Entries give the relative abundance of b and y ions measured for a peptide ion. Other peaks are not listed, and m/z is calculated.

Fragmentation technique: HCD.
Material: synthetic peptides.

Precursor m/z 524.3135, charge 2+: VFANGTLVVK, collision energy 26
147.113 5 y1
246.181 5 y2
247.144 45 b2
318.181 7 b3
345.250 3 y3
432.224 1 b4
458.334 2 y4
474.779 12 y9²⁺
559.381 2 y5
616.403 11 y6
730.446 28 y7
801.483 100 y8
948.551 17 y9

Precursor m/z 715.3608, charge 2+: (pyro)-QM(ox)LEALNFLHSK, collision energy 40
147.113 5 y1
234.145 19 y2
259.075 100 b2
371.204 47 y3
372.159 43 b3
429.745 1 y7²⁺
484.288 14 y4
501.201 20 b4
572.238 8 b5
631.356 11 y5
685.323 2 b6
745.399 17 y6
858.483 15 y7
929.520 19 y8
946.434 2 b8
1058.563 8 y9
1171.647 4 y10

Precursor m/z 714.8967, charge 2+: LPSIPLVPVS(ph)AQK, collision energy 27
147.113 7 y1
211.144 14 b2
298.176 46 b3
346.208 3 y3
355.168 3 y6²⁺
411.260 60 b4
508.313 2 b5
509.770 15 y9²⁺
513.207 2 y4
621.397 3 b6
658.355 13 y12²⁺
709.328 37 y6
720.465 15 b7
808.396 7 y7
916.587 2 b9
1018.533 100 y9
1131.617 2 y10
1218.649 9 y11

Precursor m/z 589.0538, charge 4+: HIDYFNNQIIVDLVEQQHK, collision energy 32
147.113 9 y1
251.150 27 b2
284.172 16 y2
335.169 2 y5²⁺
338.658 4 b5²⁺
366.177 22 b3
384.704 6 y6²⁺
395.680 3 b6²⁺
412.230 6 y3
441.254 16 y11³⁺
452.701 20 b7²⁺
498.759 27 y8²⁺
516.730 9 b8²⁺
529.241 100 b4
540.289 14 y4
548.293 60 y9²⁺
573.272 2 b9²⁺
604.835 66 y10²⁺
661.377 31 y11²⁺
669.331 59 y5
676.309 46 b5
725.407 2 y12²⁺
768.400 41 y6
782.428 2 y13²⁺
790.352 29 b6
881.484 20 y7
904.395 9 b7
996.511 54 y8
1032.453 10 b8
1095.579 31 y9
1208.663 10 y10
1321.747 2 y11

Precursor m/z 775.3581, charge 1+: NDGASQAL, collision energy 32
132.102 17 y1
203.139 8 y2
230.077 91 b2
287.099 100 b3
331.198 15 y3
358.136 64 b4
418.230 11 y4
445.168 22 b5
573.226 16 b6
644.263 20 b7

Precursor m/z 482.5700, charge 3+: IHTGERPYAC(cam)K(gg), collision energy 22
251.150 56 b2
261.156 18 y1
347.685 4 b6²⁺
352.198 8 b3
421.186 7 y2
492.223 3 y3
513.262 4 b9²⁺
519.245 6 y7²⁺
547.756 14 y8²⁺
593.277 28 b10²⁺
598.280 100 y9²⁺
752.340 4 y5

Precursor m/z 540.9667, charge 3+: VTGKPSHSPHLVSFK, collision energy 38
147.113 100 y1
201.123 46 b2
258.145 12 b3
294.181 36 y2
365.716 17 y6²⁺
381.213 66 y3
414.242 24 y7²⁺
480.282 39 y4
514.767 15 b10²⁺
526.288 38 y9²⁺
569.804 20 y10²⁺
571.309 18 b11²⁺
593.366 38 y5
618.330 62 y11²⁺
682.378 7 y12²⁺
710.888 16 y13²⁺
730.425 25 y6
761.412 9 y14²⁺
794.416 15 b8
827.477 78 y7
914.509 41 y8
1051.568 10 y9
1138.600 10 y10
1235.653 21 y11

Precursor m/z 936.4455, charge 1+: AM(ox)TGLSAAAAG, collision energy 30
218.114 10 y3
219.080 73 b2
289.151 8 y4
320.127 32 b3
377.149 100 b4
490.233 98 b5
577.265 65 b6
648.302 85 b7
718.373 11 y9
719.339 95 b8
790.376 77 b9
861.413 21 b10

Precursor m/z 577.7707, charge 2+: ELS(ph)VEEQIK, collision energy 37
147.113 35 y1
243.134 7 b2
260.197 29 y2
388.255 14 y3
517.298 35 y4
646.341 100 y5
745.409 14 y6
912.407 5 y7

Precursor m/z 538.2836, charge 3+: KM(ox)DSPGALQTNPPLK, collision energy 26
147.113 3 y1
316.639 2 b6²⁺
335.200 1 y6²⁺
352.158 18 b7²⁺
357.250 4 y3
391.165 1 b3
399.229 6 y7²⁺
408.700 15 b8²⁺
454.302 37 y4
455.771 7 y8²⁺
472.729 3 b9²⁺
478.197 5 b4
523.253 5 b10²⁺
568.345 14 y5
580.274 1 b11²⁺
632.271 25 b6
669.393 53 y6
703.308 100 b7
797.452 47 y7
816.392 18 b8
910.536 6 y8
944.451 3 b9

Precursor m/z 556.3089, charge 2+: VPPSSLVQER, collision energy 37
175.119 8 y1
197.128 9 b2
304.162 1 y2
432.220 4 y3
458.248 22 y8²⁺
506.775 40 y9²⁺
531.289 7 y4
644.373 5 y5
731.405 12 y6
818.437 26 y7
915.489 100 y8
1012.542 3 y9

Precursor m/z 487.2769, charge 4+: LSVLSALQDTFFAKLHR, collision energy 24
175.119 2 y1
201.123 8 b2
300.192 5 b3
312.178 2 y2
312.701 1 y5²⁺
378.873 1 y9³⁺
386.235 3 y6²⁺
413.276 4 b4
421.560 11 y10³⁺
425.262 3 y3
459.254 14 y11³⁺
459.769 7 y7²⁺
500.308 2 b5
510.293 17 y8²⁺
511.944 3 y13³⁺
549.639 5 y14³⁺
567.806 82 y9²⁺
571.345 24 b6
582.661 1 y15³⁺
631.836 100 y10²⁺
684.429 4 b7
688.378 12 y11²⁺
723.896 7 y12²⁺
767.412 17 y13²⁺
771.462 2 y6
823.954 7 y14²⁺

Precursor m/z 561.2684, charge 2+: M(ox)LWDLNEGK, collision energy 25
147.113 2 y1
204.134 13 y2
261.127 39 b2
333.177 5 y3
431.209 5 y7²⁺
447.206 23 b3
560.304 17 y5
562.233 7 b4
675.317 51 b5
861.410 100 y7
918.403 3 b7
974.494 8 y8